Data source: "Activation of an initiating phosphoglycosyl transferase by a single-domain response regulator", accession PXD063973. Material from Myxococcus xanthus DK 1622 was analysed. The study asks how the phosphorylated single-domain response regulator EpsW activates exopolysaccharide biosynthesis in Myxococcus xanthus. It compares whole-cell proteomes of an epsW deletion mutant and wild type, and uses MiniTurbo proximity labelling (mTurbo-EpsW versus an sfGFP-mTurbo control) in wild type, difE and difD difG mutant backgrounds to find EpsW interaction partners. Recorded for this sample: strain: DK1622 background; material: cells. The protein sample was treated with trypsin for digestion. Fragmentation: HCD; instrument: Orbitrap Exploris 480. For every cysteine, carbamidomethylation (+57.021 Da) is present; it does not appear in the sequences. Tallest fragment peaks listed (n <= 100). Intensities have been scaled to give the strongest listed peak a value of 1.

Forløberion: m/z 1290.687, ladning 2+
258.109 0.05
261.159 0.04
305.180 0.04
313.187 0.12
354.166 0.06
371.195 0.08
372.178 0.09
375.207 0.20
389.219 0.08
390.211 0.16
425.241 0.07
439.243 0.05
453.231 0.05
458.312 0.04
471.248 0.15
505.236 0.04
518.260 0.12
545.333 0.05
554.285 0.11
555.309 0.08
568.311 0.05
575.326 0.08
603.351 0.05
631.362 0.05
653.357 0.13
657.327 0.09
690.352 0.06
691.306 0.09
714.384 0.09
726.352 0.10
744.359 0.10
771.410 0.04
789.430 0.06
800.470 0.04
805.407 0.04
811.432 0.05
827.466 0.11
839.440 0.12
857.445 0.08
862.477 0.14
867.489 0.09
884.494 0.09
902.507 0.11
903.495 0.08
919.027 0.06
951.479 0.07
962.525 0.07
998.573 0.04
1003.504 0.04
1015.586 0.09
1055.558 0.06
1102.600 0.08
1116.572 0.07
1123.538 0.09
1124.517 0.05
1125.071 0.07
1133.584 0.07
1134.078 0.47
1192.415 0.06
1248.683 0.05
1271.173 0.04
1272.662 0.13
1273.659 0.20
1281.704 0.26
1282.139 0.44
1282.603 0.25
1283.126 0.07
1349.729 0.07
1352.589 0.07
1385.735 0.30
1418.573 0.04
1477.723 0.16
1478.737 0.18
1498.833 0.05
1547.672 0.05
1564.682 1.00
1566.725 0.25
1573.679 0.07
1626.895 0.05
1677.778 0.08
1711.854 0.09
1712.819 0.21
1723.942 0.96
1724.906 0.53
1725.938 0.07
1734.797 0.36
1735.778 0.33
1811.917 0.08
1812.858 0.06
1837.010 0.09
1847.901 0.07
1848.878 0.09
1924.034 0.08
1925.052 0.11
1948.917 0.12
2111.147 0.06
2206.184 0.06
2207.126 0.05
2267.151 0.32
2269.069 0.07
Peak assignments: 375.207 is y3, 575.326 is y5, 690.352 is y6, 789.430 is y7, 1385.735 is y12, 1498.833 is y13, 1626.895 is y15, 1723.942 is y16, 862.477 is y16(2+), 1837.010 is y17, 919.027 is y17(2+), 1924.034 is y18, 962.525 is y18(2+), 1055.558 is y19(2+), 372.178 is b3, 471.248 is b4, 657.327 is b5, 744.359 is b6, 857.445 is b7, 2206.184 is b20, 771.410 is y7-H2O, 354.166 is b3-H2O, 453.231 is b4-H2O, 726.352 is b6-H2O, 839.440 is b7-H2O, 1281.704 is p-H2O(2+), 1925.052 is y18 isotope
Shortlist:
1) EIEVWSLPGAIPEKIEVDVTPMK: near certain
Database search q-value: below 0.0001
Protein: Large ribosomal subunit protein bL25 (rplY, Q1D293)
Organism: Myxococcus xanthus
Observed mass: 2579.359 Da